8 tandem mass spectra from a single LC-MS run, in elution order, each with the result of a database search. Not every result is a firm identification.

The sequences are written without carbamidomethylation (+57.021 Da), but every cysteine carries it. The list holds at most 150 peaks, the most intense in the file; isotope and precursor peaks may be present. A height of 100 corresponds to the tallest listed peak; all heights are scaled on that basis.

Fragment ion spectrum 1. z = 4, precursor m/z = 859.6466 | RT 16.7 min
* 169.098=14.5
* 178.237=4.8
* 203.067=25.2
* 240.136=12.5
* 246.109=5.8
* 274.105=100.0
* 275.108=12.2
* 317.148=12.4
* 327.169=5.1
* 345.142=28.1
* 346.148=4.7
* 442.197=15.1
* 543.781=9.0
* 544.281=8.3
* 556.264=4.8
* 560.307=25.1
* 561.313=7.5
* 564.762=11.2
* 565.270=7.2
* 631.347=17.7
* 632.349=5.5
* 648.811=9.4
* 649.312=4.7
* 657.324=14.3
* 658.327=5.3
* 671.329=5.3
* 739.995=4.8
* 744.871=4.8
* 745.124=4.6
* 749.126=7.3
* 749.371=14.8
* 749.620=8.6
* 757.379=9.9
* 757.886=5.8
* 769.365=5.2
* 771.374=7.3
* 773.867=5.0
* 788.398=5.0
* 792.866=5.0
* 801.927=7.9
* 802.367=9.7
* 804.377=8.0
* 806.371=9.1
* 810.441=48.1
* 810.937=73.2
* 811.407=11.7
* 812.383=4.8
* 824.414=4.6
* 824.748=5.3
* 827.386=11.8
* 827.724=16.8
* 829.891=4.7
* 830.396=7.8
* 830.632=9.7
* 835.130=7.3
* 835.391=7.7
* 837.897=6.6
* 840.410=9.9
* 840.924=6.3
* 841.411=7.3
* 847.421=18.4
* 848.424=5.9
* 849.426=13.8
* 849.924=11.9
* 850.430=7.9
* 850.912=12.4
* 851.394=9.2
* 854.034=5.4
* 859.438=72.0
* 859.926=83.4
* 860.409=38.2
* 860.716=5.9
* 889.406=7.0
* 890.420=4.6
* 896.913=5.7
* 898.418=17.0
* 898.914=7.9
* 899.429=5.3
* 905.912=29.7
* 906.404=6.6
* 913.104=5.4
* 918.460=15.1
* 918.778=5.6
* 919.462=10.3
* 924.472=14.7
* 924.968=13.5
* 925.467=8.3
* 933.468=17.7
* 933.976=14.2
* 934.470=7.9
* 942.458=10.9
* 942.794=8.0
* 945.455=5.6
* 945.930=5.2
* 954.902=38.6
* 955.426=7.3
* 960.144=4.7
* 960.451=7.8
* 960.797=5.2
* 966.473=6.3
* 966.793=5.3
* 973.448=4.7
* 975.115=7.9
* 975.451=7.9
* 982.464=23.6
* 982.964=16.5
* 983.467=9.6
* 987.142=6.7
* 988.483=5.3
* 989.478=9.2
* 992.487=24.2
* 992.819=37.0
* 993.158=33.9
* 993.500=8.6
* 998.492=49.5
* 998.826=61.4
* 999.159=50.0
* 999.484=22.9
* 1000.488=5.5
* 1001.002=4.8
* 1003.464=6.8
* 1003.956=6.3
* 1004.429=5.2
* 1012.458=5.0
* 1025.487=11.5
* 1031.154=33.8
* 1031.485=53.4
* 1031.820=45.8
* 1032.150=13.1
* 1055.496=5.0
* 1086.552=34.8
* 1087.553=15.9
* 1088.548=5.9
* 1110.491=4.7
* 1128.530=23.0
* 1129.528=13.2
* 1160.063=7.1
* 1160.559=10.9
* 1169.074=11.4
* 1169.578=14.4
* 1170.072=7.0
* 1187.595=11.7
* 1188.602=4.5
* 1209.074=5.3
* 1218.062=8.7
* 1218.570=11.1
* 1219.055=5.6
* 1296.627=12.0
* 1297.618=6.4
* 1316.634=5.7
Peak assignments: 560.31 [y6], 631.35 [y7 +A], 847.42 [y9 +SE], 918.46 [y10 +A], 1086.55 [y12 +PA], 543.78 [y12(2+)], 1187.60 [y13 +T], 1316.63 [y14 +E], 806.37 [y16(2+) +S(+79.97)K], 898.42 [y18(2+) +PS], 982.46 [y20(2+) +PA], 1218.06 [y25(2+)], 812.38 [y25(3+)], 975.12 [y30(3+)], 1031.15 [y32(3+) +PA], 203.07 [b2 +SD], 274.11 [b3 +A], 345.14 [b4 +A], 442.20 [b5 +P], 830.40 [y9-NH3], 757.38 [y16-H3PO4(2+)], 849.43 [y18-H3PO4(2+)], 889.41 [y18-H2O(2+)], 933.47 [y20-H3PO4(2+)], 973.45 [y20-H2O(2+)], 1169.07 [y25-H3PO4(2+)], 1209.07 [y25-H2O(2+)], 246.11 [a3], 317.15 [a4], 240.14 [internal AAP], 327.17 [internal PAAS], 275.11 [b3 iso1], 346.15 [b4 iso1], 544.28 [y12(2+) iso1], 561.31 [y6 iso1], 632.35 [y7 iso1], 757.89 [y16-H3PO4(2+) iso1], 848.42 [y9 iso1], 849.92 [y18-H3PO4(2+) iso1], 850.43 [y18-H3PO4(2+) iso2], 898.91 [y18(2+) iso1], 919.46 [y10 iso1], 933.98 [y20-H3PO4(2+) iso1], 934.47 [y20-H3PO4(2+) iso2], 975.45 [y30(3+) iso1], 982.96 [y20(2+) iso1], 983.47 [y20(2+) iso2], 1031.49 [y32(3+) iso1], 1031.82 [y32(3+) iso2], 1032.15 [y32(3+) iso3], 1087.55 [y12 iso1], 1088.55 [y12 iso2], 1169.58 [y25-H3PO4(2+) iso1], 1170.07 [y25-H3PO4(2+) iso2], 1188.60 [y13 iso1], 1218.57 [y25(2+) iso1]
ID: SDAAPAASDSKPSSAEPAPSS(+79.97)KETPAASEAPSSAAK (0.75); or SDAAPAASDSKPSSAEPAPS(+79.97)SKETPAASEAPSSAAK (0.05); or SDAAPAASDSKPSSAEPAPSSKET(+79.97)PAASEAPSSAAK (0.05)
The doubt is over which residue is modified.

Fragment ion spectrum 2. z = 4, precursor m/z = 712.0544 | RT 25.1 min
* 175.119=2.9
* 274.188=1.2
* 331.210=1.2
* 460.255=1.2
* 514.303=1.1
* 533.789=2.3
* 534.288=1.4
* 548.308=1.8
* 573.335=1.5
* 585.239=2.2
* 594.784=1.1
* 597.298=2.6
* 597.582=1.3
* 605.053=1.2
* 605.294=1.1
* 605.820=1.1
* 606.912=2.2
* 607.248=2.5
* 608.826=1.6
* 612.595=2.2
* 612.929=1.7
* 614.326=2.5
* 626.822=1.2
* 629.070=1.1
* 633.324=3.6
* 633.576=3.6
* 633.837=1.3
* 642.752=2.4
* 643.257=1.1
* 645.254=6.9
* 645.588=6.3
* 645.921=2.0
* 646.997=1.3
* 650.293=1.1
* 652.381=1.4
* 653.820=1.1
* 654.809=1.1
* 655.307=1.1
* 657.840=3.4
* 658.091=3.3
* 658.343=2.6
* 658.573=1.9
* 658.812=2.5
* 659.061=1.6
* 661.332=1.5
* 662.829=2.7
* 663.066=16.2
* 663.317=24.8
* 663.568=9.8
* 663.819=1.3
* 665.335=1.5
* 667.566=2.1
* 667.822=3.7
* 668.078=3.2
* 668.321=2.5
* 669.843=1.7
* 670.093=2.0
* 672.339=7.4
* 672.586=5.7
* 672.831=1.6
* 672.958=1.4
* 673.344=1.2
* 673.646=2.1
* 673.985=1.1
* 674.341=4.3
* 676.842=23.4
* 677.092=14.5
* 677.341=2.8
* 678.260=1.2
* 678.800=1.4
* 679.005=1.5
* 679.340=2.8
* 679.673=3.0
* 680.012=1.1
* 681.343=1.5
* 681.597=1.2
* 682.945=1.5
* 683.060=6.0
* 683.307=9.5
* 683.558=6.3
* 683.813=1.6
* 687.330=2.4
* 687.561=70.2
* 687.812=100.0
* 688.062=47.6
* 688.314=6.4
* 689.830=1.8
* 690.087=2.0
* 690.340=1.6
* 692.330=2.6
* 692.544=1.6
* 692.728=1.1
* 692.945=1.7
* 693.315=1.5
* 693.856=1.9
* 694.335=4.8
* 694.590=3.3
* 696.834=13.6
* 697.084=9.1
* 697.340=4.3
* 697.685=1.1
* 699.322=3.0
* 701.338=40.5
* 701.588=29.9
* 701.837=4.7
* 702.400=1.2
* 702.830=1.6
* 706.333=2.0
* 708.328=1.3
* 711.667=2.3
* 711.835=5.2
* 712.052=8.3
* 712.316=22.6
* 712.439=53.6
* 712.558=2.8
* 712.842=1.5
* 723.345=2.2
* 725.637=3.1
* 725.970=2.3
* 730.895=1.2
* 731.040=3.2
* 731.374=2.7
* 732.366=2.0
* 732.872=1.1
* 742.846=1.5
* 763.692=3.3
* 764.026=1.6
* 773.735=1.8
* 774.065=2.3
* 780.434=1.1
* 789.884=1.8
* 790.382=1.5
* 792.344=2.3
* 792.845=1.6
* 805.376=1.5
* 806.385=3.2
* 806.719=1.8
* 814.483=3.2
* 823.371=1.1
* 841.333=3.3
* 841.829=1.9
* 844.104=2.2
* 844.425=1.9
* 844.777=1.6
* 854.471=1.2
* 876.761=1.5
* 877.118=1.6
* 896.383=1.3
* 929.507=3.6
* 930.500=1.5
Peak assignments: 175.12 [y1 +R], 274.19 [y2 +V], 331.21 [y3 +G], 460.26 [y4 +E], 573.34 [y5 +I], 814.48 [y7 +IQ], 929.51 [y8 +D], 533.79 [y9(2+) +H], 626.82 [y11(2+) +GE], 896.38 [y16(2+)], 585.24 [b10(2+)], 642.75 [b11(2+) +D], 678.26 [b12(2+) +A], 661.33 [y12-H3PO4(2+)], 732.37 [y14-H3PO4(2+)], 789.88 [y15-H3PO4(2+)], 841.33 [b16-H3PO4(2+)], 687.56 [precursor-H3PO4(4+)], 712.05 [precursor(4+)], 534.29 [y9(2+) iso1], 643.26 [b11(2+) iso1], 687.81 [precursor-H3PO4(4+) iso1], 688.06 [precursor-H3PO4(4+) iso2], 688.31 [precursor-H3PO4(4+) iso3], 732.87 [y14-H3PO4(2+) iso1], 790.38 [y15-H3PO4(2+) iso1], 841.83 [b16-H3PO4(2+) iso1]
ID: RTGESARS(+79.97)EDDAAS(+79.97)GEHDIQIEGVR (0.35); or RT(+79.97)GESARSEDDAAS(+79.97)GEHDIQIEGVR (0.30); or RTGES(+79.97)ARSEDDAAS(+79.97)GEHDIQIEGVR (0.30)
The doubt is over which residue is modified.

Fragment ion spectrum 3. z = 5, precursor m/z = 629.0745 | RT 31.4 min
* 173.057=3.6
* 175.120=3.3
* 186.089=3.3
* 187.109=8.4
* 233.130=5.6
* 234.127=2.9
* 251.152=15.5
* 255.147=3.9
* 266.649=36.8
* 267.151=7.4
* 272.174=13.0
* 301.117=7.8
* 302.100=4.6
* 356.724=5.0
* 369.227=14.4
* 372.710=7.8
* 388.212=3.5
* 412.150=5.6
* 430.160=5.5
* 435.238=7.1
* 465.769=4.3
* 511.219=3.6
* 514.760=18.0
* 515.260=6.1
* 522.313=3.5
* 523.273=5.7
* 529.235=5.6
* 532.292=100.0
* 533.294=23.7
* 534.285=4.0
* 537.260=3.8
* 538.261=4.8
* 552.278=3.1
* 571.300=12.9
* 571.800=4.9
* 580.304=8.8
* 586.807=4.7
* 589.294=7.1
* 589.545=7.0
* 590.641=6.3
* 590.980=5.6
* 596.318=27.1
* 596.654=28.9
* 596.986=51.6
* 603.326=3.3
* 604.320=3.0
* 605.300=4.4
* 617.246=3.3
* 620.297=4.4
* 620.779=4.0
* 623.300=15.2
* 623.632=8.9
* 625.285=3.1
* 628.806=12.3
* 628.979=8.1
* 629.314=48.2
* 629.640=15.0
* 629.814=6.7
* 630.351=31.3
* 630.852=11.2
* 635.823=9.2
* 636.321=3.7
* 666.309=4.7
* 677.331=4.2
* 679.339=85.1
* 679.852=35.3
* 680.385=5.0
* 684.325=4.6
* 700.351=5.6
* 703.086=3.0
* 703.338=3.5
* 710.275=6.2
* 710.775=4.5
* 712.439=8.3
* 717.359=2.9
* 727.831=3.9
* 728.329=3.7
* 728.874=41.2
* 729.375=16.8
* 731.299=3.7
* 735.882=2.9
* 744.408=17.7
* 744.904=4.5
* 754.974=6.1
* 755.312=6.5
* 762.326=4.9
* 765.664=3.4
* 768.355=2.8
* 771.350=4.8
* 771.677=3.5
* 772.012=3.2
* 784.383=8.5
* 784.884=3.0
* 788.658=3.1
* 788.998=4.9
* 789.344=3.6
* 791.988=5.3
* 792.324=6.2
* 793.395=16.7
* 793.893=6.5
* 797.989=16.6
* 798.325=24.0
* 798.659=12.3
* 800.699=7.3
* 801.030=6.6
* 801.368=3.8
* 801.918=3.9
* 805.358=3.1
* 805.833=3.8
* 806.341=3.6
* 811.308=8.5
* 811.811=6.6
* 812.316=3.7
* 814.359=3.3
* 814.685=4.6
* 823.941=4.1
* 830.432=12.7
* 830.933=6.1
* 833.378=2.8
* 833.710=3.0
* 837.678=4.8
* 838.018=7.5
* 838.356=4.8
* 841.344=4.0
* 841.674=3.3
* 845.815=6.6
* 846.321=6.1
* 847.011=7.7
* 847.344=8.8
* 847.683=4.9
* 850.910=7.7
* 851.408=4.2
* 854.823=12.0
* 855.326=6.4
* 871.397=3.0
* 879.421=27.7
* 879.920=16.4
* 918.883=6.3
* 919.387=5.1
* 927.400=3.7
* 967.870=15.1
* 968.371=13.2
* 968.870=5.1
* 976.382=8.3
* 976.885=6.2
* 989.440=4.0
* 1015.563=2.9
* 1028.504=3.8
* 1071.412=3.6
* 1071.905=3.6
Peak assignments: 175.12 [y1 +R], 272.17 [y2 +P], 435.24 [y3 +Y], 532.29 [y4 +P], 266.65 [y4(2+)], 603.33 [y5 +A], 717.36 [y12(2+)], 251.15 [b2 +LH], 388.21 [b3 +H], 666.31 [b5 +YD], 617.25 [b9(2+)], 710.28 [b11(2+) +GE], 811.31 [b13(2+) +SD], 854.82 [b14(2+) +S], 967.87 [b16(2+) +PE], 731.30 [b18(3+) +KE], 754.97 [b19(3+) +A], 797.99 [b20(3+) +E], 847.01 [b21(3+) +F], 255.15 [y2-NH3], 805.83 [b14-H3PO4(2+)], 845.82 [b14-H2O(2+)], 918.88 [b16-H3PO4(2+)], 302.10 [internal DGE], 684.33 [internal PEKEAE], 267.15 [y4(2+) iso1], 533.29 [y4 iso1], 710.78 [b11(2+) iso1], 755.31 [b19(3+) iso1], 798.33 [b20(3+) iso1], 798.66 [b20(3+) iso2], 806.34 [b14-H3PO4(2+) iso1], 811.81 [b13(2+) iso1], 812.32 [b13(2+) iso2], 846.32 [b14-H2O(2+) iso1], 847.34 [b21(3+) iso1], 847.68 [b21(3+) iso2], 855.33 [b14(2+) iso1], 919.39 [b16-H3PO4(2+) iso1], 968.37 [b16(2+) iso1], 968.87 [b16(2+) iso2]
ID: LHHYDERS(+79.97)DGESDSPEKEAEFAPYPR (0.90)
Formula: C132H190N37O51P | Calculated mass: 3140.3149 Da | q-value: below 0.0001

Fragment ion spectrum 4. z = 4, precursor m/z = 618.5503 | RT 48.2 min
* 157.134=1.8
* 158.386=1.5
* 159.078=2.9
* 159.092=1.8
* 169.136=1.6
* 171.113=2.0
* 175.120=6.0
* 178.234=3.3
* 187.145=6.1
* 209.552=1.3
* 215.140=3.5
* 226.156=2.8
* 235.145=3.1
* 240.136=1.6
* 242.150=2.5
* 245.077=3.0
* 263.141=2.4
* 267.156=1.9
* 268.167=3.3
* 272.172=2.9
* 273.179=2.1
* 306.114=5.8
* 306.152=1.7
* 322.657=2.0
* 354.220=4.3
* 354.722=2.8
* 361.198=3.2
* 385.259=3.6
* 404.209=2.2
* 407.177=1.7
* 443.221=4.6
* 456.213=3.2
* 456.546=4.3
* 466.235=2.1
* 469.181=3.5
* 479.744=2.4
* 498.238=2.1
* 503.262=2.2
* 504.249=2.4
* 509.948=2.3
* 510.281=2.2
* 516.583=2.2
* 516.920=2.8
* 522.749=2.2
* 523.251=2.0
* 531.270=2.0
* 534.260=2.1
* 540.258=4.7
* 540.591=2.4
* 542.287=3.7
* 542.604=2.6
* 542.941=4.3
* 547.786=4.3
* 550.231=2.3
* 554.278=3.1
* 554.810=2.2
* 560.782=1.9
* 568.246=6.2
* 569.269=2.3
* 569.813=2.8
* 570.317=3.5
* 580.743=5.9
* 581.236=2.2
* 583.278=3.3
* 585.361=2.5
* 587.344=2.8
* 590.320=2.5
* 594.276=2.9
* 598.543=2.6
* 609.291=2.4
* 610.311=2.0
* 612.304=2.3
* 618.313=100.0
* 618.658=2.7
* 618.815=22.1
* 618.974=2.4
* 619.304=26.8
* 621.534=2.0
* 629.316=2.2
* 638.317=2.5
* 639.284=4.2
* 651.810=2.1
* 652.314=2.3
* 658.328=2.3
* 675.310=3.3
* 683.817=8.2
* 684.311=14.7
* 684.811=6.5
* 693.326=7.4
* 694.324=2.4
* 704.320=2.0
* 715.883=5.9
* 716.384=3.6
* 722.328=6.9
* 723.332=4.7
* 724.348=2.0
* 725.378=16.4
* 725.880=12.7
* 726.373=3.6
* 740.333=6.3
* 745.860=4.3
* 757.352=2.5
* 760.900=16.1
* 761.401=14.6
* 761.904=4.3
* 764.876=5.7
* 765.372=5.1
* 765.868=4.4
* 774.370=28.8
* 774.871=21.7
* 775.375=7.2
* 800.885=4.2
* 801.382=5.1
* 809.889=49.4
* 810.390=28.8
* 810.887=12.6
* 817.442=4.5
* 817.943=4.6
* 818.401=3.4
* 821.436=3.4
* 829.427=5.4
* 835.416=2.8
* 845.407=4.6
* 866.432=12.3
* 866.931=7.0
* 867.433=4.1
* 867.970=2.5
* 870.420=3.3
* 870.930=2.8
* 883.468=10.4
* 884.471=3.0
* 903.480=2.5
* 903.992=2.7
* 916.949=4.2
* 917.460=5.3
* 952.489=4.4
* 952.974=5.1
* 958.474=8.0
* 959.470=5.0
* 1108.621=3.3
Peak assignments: 175.12 [y1 +R], 443.22 [y3 +HM], 542.29 [y4 +V], 883.47 [y7 +PLM], 1108.62 [y9 +PK], 554.81 [y9(2+)], 638.32 [y10(2+) +S(+79.97)], 745.86 [y12(2+) +SQ], 774.37 [y13(2+) +G], 516.58 [y13(3+)], 809.89 [y14(2+) +A], 540.26 [y14(3+)], 866.43 [y15(2+) +L], 916.95 [y16(2+) +T], 159.08 [b2 +TG], 306.11 [b3 +M(+15.99)], 469.18 [b4 +Y], 568.25 [b5 +V], 639.28 [b6 +A], 740.33 [b7 +T], 629.32 [y10-H2O(2+)], 725.38 [y13-H3PO4(2+)], 760.90 [y14-H3PO4(2+)], 800.89 [y14-H2O(2+)], 801.38 [y14-NH3(2+)], 817.44 [y15-H3PO4(2+)], 867.97 [y16-H3PO4(2+)], 903.48 [y17-H3PO4(2+)], 504.25 [b5-CH4SO], 550.23 [b5-H2O], 722.33 [b7-H2O], 835.42 [b8-H2O], 171.11 [internal VA], 187.15 [internal TL-CO], 215.14 [internal TL], 226.16 [internal PK], 235.15 [internal YV-CO], 242.15 [internal LAG], 263.14 [internal YV], 516.92 [y13(3+) iso1], 540.59 [y14(3+) iso1], 723.33 [b7-H2O iso1], 725.88 [y13-H3PO4(2+) iso1], 761.40 [y14-H3PO4(2+) iso1], 761.90 [y14-H3PO4(2+) iso2], 774.87 [y13(2+) iso1], 775.38 [y13(2+) iso2], 810.39 [y14(2+) iso1], 810.89 [y14(2+) iso2], 817.94 [y15-H3PO4(2+) iso1], 866.93 [y15(2+) iso1], 867.43 [y15(2+) iso2], 884.47 [y7 iso1]
ID: TGM(+15.99)YVATLAGSQS(+79.97)PKPLMVHMR (0.95)
Formula: C103H172N29O33PS3 | Calculated mass: 2470.1572 Da | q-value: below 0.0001

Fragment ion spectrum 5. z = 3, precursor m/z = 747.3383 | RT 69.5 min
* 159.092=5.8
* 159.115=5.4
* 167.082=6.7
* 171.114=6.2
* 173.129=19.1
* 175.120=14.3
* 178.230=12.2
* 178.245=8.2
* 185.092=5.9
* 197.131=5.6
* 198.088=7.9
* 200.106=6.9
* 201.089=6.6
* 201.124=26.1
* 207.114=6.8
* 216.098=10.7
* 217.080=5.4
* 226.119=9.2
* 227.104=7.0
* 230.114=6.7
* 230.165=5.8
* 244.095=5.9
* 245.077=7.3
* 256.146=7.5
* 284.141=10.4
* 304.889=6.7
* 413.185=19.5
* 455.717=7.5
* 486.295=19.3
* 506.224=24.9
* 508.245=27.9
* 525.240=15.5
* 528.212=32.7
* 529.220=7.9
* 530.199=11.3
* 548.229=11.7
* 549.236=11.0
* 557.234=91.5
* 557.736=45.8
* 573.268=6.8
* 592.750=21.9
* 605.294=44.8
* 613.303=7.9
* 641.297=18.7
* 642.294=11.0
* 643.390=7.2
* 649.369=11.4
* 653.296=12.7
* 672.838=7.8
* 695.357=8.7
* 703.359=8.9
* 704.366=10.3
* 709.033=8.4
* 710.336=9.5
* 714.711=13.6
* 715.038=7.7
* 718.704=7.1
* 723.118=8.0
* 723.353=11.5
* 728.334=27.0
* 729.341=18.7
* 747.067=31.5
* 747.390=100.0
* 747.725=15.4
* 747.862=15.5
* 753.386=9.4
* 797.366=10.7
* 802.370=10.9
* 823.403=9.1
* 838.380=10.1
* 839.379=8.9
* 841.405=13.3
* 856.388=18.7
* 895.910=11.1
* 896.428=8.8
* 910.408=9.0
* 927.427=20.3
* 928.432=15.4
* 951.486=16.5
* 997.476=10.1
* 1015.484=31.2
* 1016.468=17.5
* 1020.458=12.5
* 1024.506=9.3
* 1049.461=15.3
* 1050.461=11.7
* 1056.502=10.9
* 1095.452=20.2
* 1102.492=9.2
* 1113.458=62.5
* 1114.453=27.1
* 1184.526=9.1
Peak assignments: 486.30 [y4], 653.30 [y5 +S(+79.97)], 1113.46 [y9], 557.23 [y9(2+)], 592.75 [y10(2+) +A], 1020.46 [y17(2+)], 201.12 [b2 +LS], 613.30 [b5 +PWE], 728.33 [b6 +D], 841.41 [b7 +L], 1056.50 [b9 +SQ], 1015.48 [y9-H3PO4], 1049.46 [y9-CH4SO], 1095.45 [y9-H2O], 508.25 [y9-H3PO4(2+)], 548.23 [y9-H2O(2+)], 823.40 [b7-H2O], 173.13 [a2], 413.19 [internal PWE], 528.21 [internal PWED], 641.30 [internal PWEDL], 159.09 [imm. W], 529.22 [internal PWED iso1], 557.74 [y9(2+) iso1], 729.34 [b6 iso1], 1050.46 [y9-CH4SO iso1], 1114.45 [y9 iso1]
ID: LSPWEDLSQAPTM(+15.99)DS(+79.97)PLEK (0.90)
Formula: C94H147N22O37PS | Calculated mass: 2238.9756 Da | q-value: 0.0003

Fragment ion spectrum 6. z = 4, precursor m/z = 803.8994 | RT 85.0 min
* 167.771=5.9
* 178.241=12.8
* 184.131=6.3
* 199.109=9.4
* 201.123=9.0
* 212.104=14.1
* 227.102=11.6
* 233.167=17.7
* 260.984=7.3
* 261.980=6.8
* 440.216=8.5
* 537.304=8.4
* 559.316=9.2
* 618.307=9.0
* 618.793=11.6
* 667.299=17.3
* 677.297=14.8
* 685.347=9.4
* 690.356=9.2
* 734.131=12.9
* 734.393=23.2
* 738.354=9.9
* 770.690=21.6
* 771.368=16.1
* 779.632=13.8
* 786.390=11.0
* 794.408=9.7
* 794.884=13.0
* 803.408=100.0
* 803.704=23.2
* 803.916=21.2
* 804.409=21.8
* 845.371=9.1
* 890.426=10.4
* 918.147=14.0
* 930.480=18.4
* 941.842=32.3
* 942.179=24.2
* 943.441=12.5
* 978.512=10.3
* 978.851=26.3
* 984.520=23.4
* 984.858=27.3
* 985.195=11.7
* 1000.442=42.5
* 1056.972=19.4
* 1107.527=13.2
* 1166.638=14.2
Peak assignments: nothing assigned
ID: no peptide assigned

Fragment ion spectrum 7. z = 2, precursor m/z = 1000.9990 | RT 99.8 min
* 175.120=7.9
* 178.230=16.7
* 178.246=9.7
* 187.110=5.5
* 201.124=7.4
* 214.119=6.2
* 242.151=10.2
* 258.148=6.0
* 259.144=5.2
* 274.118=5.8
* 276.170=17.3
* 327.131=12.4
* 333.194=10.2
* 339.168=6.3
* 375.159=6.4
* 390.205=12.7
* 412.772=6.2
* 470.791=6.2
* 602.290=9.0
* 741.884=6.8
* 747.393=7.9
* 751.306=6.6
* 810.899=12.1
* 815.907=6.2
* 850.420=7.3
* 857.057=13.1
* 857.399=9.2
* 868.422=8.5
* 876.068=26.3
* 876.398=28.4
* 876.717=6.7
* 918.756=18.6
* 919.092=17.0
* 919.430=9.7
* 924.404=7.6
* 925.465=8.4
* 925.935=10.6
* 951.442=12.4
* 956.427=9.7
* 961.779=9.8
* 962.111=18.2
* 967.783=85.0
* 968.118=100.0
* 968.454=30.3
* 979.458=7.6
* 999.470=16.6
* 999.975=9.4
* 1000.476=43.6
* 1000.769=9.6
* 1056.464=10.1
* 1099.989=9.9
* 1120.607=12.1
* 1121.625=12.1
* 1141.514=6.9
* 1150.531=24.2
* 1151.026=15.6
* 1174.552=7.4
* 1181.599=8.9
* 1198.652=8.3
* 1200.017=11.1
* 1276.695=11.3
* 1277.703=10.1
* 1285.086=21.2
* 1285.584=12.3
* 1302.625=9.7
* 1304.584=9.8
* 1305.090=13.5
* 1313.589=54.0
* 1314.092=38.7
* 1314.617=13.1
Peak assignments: nothing assigned
ID: no peptide assigned

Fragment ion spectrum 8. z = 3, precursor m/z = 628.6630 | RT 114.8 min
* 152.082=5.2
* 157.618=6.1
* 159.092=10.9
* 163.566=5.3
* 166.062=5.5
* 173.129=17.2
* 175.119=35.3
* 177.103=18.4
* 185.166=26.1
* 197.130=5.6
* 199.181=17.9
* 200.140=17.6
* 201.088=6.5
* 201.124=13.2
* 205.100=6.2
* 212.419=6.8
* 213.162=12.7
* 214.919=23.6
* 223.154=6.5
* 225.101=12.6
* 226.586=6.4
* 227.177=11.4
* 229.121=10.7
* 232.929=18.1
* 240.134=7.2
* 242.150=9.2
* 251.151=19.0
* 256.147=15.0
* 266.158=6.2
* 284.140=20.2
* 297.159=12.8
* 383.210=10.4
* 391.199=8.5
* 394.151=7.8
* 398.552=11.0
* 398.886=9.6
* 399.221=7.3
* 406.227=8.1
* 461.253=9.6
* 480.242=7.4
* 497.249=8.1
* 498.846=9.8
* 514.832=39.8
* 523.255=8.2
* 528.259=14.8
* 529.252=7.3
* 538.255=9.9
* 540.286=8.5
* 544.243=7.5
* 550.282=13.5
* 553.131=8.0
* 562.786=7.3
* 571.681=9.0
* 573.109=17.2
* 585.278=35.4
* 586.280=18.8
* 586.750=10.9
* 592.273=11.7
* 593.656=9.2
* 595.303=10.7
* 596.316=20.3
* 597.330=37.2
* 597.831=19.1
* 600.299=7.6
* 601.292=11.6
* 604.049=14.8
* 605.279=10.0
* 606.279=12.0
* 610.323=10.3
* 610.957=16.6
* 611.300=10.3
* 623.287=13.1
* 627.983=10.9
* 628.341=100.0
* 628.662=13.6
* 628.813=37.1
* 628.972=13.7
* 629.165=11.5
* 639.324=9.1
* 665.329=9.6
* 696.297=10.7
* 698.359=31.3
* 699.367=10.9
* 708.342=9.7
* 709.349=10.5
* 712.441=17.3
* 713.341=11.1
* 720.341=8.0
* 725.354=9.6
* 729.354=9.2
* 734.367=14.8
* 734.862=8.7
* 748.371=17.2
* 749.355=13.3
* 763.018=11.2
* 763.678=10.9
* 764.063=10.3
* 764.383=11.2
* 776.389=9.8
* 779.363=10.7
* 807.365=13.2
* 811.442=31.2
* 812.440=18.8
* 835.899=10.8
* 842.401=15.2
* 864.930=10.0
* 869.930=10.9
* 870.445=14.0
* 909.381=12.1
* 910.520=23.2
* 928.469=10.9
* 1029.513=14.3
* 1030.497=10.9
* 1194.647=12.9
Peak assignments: nothing assigned
ID: unassigned

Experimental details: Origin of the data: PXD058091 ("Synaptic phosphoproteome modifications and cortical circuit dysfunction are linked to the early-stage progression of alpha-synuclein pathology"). The sample was sourced from Mus musculus. Conditions of this sample: strain: C57; material: sensorimotor cortex homogenate; treatment: alpha-synuclein preformed fibrils; time: 3 months post-injection; extract: phosphopeptide enrichment (PolyMAC). Enzyme: trypsin. Instrument: Orbitrap Fusion Lumos; fragmentation: HCD.